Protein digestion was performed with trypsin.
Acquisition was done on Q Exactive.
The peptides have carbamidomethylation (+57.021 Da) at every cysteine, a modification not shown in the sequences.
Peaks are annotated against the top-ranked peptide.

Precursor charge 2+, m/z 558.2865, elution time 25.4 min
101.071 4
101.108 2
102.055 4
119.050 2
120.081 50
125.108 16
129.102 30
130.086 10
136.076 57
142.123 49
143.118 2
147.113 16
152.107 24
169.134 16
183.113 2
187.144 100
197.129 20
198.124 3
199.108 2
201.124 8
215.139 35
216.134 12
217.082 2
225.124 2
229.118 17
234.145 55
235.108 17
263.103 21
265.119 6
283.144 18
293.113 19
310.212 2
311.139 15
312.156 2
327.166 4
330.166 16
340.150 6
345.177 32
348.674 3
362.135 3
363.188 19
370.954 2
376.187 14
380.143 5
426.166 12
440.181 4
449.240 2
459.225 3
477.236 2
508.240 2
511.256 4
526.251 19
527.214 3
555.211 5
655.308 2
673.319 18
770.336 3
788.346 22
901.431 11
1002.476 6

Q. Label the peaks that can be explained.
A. 187.144 = a2 | 136.076 = immonium Y | 234.145 = y2 | 120.081 = immonium F | 215.139 = b2 | 345.177 = y3-18 | 129.102 = y1-18 | 788.346 = y6 | 263.103 = int DF | 197.129 = b2-18 | 526.251 = y4 | 363.188 = y3 | 293.113 = int YE | 673.319 = y5 | 283.144 = int FY-28 | 235.108 = int DF-28 | 229.118 = int ID | 330.166 = int TID | 147.113 = y1 | 311.139 = int FY | 376.187 = int IDF | 426.166 = int DFY | 216.134 = y2-18 | 901.431 = y7 | 130.086 = y1-17 | 201.124 = int ID-28 | 1002.476 = y8 | 265.119 = int YE-28 | 555.211 = int DFYE | 380.143 = int YES | 440.181 = int FYE | 102.055 = immonium E | 527.214 = int FYES | 770.336 = y6-18 | 362.135 = int YES-18 | 477.236 = int TIDF | 655.308 = y5-18 | 101.108 = immonium K | 312.156 = int TID-18 | 508.240 = y4-18 | 217.082 = int ES | 310.212 = b3-18

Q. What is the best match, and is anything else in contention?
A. LTIDFYESK
Estimated confidence: near certain, 99%

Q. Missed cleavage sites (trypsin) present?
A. No missed cleavages.

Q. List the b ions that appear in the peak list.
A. b2.

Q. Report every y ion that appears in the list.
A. y1, y2, y3, y4, y5, y6, y7 and y8.